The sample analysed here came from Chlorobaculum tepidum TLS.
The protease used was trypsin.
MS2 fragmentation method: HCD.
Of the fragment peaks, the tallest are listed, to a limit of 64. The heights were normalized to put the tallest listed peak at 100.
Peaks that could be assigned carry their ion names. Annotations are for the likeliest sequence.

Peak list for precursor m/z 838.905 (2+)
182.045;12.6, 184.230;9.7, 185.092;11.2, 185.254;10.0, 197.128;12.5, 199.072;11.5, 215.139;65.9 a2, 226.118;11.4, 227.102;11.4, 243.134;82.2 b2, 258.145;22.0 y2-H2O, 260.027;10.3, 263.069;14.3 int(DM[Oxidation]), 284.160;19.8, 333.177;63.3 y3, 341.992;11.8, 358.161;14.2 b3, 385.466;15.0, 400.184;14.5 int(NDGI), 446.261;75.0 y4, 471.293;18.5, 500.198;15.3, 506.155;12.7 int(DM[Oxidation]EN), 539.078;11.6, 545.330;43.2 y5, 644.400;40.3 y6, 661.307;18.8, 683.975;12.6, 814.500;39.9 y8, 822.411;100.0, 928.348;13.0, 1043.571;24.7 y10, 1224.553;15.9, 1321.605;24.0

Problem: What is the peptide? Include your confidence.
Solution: LEDM[Oxidation]ENDGIVVLGEK [0.99]

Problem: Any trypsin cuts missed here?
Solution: No, none.

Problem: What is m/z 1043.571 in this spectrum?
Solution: m/z 1043.571 is identified as y10, representing the last 10 residues (NDGIVVLGEK), charge 1+.

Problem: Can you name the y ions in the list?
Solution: y3, y4, y5, y6, y8 and y10.

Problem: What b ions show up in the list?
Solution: b2 and b3.